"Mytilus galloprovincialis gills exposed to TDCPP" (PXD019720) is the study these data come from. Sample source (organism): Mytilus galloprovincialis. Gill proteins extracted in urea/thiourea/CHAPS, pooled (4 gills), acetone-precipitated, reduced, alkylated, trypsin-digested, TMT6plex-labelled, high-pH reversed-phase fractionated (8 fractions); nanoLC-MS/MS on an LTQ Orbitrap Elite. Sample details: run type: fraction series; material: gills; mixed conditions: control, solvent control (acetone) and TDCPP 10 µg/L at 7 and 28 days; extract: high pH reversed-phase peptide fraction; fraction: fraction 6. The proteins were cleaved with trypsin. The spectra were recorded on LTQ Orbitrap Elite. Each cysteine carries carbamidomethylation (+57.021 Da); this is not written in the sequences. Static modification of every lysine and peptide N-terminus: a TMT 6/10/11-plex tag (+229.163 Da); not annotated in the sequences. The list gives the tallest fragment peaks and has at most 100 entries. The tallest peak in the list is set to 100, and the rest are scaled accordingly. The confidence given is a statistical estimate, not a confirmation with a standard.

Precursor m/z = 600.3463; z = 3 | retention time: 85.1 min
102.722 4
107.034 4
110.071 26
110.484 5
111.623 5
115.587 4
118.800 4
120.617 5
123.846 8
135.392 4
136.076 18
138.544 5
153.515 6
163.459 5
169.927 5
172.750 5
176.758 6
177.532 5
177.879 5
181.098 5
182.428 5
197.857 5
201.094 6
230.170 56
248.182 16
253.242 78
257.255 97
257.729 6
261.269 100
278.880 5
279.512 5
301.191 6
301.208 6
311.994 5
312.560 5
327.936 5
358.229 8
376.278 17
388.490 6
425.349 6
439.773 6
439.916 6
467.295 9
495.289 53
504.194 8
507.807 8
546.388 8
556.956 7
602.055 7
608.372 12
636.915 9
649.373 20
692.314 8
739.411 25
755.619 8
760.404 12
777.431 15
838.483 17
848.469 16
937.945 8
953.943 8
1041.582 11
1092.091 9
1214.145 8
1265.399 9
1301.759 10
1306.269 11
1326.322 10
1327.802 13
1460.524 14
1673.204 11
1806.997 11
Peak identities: 110.071 = immonium H, 230.170 = whole tag, 358.229 = b1, 376.278 = y1, 467.295 = a2, 495.289 = b2, 608.372 = b3, 649.373 = y4, 739.411 = b4, 760.404 = y5-NH3, 777.431 = y5, 838.483 = b5, 848.469 = y6
Top hit: QHIMVLAQGSEK
P(correct): 99%
Chemical formula: C73[13C]8H137N19[15N]2O22S | Theoretical neutral mass: 1798.0177 Da | Intensity explained: 30% | Backbone bonds with an ion: 9 of 11 | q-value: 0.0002 | Protein's organism: Mytilus galloprovincialis